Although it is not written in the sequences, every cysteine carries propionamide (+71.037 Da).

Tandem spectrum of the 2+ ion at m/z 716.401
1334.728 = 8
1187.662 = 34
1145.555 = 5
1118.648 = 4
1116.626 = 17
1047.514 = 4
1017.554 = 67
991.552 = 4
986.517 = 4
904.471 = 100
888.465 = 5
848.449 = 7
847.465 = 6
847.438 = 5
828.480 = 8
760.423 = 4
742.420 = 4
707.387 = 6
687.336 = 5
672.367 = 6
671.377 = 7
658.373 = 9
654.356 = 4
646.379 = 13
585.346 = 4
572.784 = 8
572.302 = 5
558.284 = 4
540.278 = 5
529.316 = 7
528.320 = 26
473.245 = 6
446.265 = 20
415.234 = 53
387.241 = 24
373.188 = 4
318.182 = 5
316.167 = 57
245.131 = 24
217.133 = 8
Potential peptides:
1. PFAVIGSNTVVEAK: 99%
Mods: none | Molecular formula: C65H106N16O20 | Explained intensity: 83% | Backbone bonds with an ion: 9 of 13 | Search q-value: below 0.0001 | Source protein: Septin-5 (SEPTIN5, Q99719) | Observed mass: 1430.787 Da | Residues the ladder does not order: T9-V10, V11-K14
Explained peaks:
1334.728 = 8 [y13]
1187.662 = 34 [y12]
1145.555 = 5 [unassigned]
1118.648 = 4 [unassigned]
1116.626 = 17 [y11]
1047.514 = 4 [unassigned]
1017.554 = 67 [y10]
991.552 = 4 [unassigned]
986.517 = 4 [b10]
904.471 = 100 [y9]
888.465 = 5 [unassigned]
848.449 = 7 [unassigned]
847.465 = 6 [y8]
847.438 = 5 [unassigned]
828.480 = 8 [unassigned]
760.423 = 4 [y7]
742.420 = 4 [y7-H2O]
707.387 = 6 [precursor-H2O^2]
687.336 = 5 [unassigned]
672.367 = 6 [b7]
671.377 = 7 [unassigned]
658.373 = 9 [unassigned]
654.356 = 4 [b7-H2O]
646.379 = 13 [y6]
585.346 = 4 [b6]
572.784 = 8 [unassigned]
572.302 = 5 [unassigned]
558.284 = 4 [unassigned]
540.278 = 5 [unassigned]
529.316 = 7 [unassigned]
528.320 = 26 [b5]
473.245 = 6 [unassigned]
446.265 = 20 [y4]
415.234 = 53 [b4]
387.241 = 24 [a4]
373.188 = 4 [unassigned]
318.182 = 5 [int(FAV)]
316.167 = 57 [b3]
245.131 = 24 [b2]
217.133 = 8 [a2]

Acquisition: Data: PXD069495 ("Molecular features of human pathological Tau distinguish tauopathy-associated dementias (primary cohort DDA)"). Species: Homo sapiens. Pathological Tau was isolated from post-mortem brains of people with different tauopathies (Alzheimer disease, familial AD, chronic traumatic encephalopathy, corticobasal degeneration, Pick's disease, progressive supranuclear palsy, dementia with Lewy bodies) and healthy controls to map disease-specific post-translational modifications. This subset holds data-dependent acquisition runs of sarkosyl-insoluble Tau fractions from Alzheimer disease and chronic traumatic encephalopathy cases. Recorded for this sample: material: cerebral cortex; clinical group: chronic traumatic encephalopathy; extract: sarkosyl-insoluble fraction. Protease: trypsin. Spectrometer: timsTOF Pro.